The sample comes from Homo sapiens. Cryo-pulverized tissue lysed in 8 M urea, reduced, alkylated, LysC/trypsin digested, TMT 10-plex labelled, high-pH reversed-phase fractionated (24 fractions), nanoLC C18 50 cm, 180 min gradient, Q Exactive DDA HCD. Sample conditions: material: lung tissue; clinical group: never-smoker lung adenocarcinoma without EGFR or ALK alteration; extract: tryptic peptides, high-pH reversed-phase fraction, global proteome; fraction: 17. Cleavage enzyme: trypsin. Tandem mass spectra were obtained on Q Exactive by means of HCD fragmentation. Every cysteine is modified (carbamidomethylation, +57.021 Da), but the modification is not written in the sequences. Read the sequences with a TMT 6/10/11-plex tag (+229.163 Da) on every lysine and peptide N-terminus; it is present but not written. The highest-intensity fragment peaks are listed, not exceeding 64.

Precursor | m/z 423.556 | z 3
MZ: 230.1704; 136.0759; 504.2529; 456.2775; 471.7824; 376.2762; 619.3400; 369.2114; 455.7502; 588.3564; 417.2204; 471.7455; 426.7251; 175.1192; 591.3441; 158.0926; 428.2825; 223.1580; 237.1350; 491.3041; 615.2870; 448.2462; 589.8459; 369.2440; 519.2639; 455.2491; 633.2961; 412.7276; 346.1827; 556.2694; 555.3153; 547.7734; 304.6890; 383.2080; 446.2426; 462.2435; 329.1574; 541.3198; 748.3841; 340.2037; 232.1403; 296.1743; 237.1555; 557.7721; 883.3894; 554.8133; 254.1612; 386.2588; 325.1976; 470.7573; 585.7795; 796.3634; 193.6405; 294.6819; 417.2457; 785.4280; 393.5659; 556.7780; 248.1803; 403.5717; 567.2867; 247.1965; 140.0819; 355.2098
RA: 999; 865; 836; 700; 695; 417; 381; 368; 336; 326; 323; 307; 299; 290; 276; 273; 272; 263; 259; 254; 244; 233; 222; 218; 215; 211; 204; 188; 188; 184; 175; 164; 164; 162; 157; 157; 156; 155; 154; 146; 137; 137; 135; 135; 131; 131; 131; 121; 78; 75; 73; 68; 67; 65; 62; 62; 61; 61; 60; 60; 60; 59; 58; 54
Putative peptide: RSYESANGR (0.99)
Formula: C49[13C]4H86N17[15N]O18
Matched intensity: 49%
Bond coverage: 8 of 8
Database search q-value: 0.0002
Taxon: Homo sapiens
Precursor neutral mass: 1267.646 Da
Identified fragments: 230.1704 = tag ion; 136.0759 = Imm-Y; 504.2529 = y5+; 456.2775 = b2-NH3+; 619.3400 = b3-NH3+; 417.2204 = y4+; 426.7251 = b5++; 175.1192 = y1+; 158.0926 = y1-NH3+; 615.2870 = y6-H2O+; 519.2639 = b7++; 633.2961 = y6+; 346.1827 = y3+; 547.7734 = b8++; 383.2080 = b4++; 462.2435 = b6++; 329.1574 = y3-NH3+; 748.3841 = b4-NH3+; 232.1403 = y2+; 237.1555 = b2++; 883.3894 = y8+; 796.3634 = y7+; 193.6405 = b1++